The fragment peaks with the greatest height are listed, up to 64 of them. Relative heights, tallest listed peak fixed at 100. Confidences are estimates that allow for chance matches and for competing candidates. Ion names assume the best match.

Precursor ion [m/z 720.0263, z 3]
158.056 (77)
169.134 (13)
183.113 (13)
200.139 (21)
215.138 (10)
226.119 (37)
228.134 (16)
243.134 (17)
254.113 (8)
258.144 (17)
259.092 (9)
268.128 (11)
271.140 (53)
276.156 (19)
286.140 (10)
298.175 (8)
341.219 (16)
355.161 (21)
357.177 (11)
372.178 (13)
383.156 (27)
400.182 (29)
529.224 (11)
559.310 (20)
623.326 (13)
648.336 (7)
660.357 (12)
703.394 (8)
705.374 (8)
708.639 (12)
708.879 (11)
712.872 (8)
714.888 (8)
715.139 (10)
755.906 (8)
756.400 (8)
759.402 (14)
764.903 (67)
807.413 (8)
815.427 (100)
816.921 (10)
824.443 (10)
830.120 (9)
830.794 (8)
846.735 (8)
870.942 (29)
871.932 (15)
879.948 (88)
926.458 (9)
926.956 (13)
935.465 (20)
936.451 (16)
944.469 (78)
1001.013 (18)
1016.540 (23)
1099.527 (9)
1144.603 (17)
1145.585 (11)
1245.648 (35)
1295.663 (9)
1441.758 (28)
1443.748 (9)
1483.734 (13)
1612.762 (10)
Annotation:
- 276.156: y2 +EK
- 559.310: y5 +PSV
- 660.357: y6 +T
- 1016.540: y9 +AER
- 1144.603: y10 +Q
- 1245.648: y11 +T
- 623.326: y11++
- 1441.758: y13 +PV
- 764.903: y14++ +S
- 815.427: y15++ +T
- 879.948: y16++ +E
- 944.469: y17++ +E
- 1001.013: y18++ +L
- 158.056: b1 +(carb)-N
- 271.140: b2 +L
- 400.182: b3 +E
- 529.224: b4 +E
- 258.144: y2-H2O
- 712.872: y13-NH3++
- 870.942: y16-H2O++
- 935.465: y17-H2O++
- 254.113: b2-NH3
- 383.156: b3-NH3
- 215.138: int LE-CO
- 243.134: int LE
- 259.092: int EE
- 268.128: int TSP-H2O
- 286.140: int TSP
- 298.175: int PVT
- 372.178: int LEE
Hits:
1) (carb)-NLEETSPVTQAERTPSVEK [very high, 99%]
Explained intensity: 68%; Bond coverage: 12 of 18; Source protein: Zinc finger protein 202 (ZNF202, O95125); Residues: 461-479; Taxon: Homo sapiens; Stretches of unproven order: P7-V8, A11-R13, P15-V17, E18-K19

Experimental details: Taxon: Homo sapiens. The sample: strain: U2OS; treatment: hydroxyurea; time: 24 h; extract: His10-SUMO-2 conjugate purification (denaturing). Digestion was done with trypsin. Fragmentation was done with HCD.